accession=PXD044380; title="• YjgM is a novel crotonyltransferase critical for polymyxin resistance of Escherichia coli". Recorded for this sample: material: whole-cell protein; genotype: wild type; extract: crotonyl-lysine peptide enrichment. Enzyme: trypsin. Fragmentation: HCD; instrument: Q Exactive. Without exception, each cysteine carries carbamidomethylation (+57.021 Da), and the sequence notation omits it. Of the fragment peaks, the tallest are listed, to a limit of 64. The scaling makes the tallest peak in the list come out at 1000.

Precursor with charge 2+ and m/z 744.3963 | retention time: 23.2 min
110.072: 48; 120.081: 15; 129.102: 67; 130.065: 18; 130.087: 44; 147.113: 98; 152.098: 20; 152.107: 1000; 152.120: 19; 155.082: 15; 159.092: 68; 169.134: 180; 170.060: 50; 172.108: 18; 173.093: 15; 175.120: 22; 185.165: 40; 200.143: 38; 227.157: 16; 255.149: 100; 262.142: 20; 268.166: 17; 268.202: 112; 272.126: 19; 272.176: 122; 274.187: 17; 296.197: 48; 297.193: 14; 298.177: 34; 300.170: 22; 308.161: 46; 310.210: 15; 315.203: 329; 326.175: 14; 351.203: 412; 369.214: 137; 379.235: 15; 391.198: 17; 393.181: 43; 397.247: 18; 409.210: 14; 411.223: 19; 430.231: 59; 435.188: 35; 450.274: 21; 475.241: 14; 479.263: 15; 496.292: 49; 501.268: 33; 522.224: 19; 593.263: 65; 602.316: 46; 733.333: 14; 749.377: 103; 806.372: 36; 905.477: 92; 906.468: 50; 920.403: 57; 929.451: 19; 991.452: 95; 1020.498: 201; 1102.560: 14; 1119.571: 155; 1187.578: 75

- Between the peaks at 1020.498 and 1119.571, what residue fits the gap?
  The observed gap, 99.073, agrees with the residue mass of valine (V), 99.068.

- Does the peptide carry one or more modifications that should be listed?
  Yes, as follows: crotonylation on K3.

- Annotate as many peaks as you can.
  147.113 -> y1 +K; 315.203 -> y3 +PA; 430.231 -> y4 +D; 501.268 -> y5 +A; 602.316 -> y6 +T; 749.377 -> y7 +F; 905.477 -> y9 +GV; 1020.498 -> y10 +D; 1119.571 -> y11 +V; 173.093 -> b2 +AT; 369.214 -> b3 +K[Crotonyl]; 129.102 -> y1-H2O; 130.087 -> y1-NH3; 297.193 -> y3-H2O; 298.177 -> y3-NH3; 155.082 -> b2-H2O; 351.203 -> b3-H2O; 450.274 -> b4-H2O; 272.126 -> int(VDG); 379.235 -> int(TK[Crotonyl]V-H2O); 397.247 -> int(TK[Crotonyl]V); 411.223 -> int(K[Crotonyl]VD); 435.188 -> int(FTAD); 120.081 -> immonium F

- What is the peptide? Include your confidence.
  ATK[Crotonyl]VDGVFTADPAK 90%